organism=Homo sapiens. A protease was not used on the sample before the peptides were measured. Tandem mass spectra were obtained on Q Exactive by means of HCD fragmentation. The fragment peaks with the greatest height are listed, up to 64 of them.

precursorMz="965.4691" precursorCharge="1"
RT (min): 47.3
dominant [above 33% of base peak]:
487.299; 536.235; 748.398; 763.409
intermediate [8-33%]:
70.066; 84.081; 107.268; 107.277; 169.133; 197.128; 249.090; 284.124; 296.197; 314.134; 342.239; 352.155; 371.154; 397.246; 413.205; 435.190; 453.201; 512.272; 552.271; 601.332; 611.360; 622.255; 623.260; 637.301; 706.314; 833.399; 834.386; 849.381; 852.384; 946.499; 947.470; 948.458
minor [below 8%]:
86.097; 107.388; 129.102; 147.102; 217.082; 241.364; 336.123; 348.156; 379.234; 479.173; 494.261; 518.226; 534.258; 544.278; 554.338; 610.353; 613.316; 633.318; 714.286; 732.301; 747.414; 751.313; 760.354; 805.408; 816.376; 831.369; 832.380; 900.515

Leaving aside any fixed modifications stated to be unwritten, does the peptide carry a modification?
Modifications to report: none.

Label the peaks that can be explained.
487.299 [y4], 763.409 [y6], 479.173 [b4], 706.314 [b6], 348.156 [int(FEA)], 86.097 [Imm-L/I]

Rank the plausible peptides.
SDFEARQL, 0.98

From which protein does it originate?
RING finger protein 44 (RNF44, Q7L0R7), residues 385 to 392.

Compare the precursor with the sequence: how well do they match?
By calculation the m/z is 965.4687, which means an error of +0.4 ppm.